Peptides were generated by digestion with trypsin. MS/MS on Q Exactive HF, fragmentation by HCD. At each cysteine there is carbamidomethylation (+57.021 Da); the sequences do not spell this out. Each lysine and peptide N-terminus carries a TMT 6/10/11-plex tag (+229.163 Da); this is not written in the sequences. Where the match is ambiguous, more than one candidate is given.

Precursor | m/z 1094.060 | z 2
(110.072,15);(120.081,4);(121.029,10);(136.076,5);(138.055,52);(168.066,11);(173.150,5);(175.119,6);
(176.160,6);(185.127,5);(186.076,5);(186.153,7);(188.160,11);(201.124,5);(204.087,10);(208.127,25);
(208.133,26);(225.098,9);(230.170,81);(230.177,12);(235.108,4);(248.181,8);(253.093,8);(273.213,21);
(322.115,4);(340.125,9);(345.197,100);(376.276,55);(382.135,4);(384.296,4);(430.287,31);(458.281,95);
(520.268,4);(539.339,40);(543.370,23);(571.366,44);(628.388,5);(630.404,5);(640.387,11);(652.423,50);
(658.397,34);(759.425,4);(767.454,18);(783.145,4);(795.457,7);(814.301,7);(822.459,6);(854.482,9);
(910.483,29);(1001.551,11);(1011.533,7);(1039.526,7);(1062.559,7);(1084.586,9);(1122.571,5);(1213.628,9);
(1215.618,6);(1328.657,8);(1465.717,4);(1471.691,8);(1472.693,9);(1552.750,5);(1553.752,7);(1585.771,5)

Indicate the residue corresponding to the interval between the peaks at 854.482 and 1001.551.
The residue matching the gap of 147.069 is phenylalanine (F), residue mass 147.068.

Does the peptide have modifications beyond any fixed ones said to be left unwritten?
Modified: yes (oxidation on M8).

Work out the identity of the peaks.
376.28: y1 +K, 539.34: y2 +Y, 652.42: y3 +I, 767.45: y4 +D, 854.48: y5 +S, 1001.55: y6 +F, 345.20: b1 +D, 458.28: b2 +L, 571.37: b3 +I, 658.40: b4 +S, 795.46: b5 +H, 910.48: b6 +D, 1039.53: b7 +E, 520.27: b7++, 1084.59: y7-CH4SO, 1213.63: y8-CH4SO, 1328.66: y9-CH4SO, 1465.72: y10-CH4SO, 1552.75: y11-CH4SO, 640.39: b4-H2O, 1471.69: b11-CH4SO, 430.29: a2, 543.37: a3, 630.40: a4, 1011.53: a7, 201.12: IS internal, 225.10: SH internal, 235.11: FS internal, 253.09: HD internal, 322.12: SHD-H2O internal, 340.13: SHD internal, 382.14: HDE internal, 110.07: imm H, 120.08: imm F, 136.08: imm Y, 230.17: whole tag, 1472.69: b11-CH4SO isotope, 1553.75: y11-CH4SO isotope

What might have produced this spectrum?
DLISHDEM(ox)FSDIYK
Assignment confidence: 99%
Other possibilities: nothing close

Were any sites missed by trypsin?
Zero.

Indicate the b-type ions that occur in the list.
b1, b2, b3, b4, b5, b6 and b7.

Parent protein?
Translationally-controlled tumor protein (TPT1, P13693), residues 6 to 19.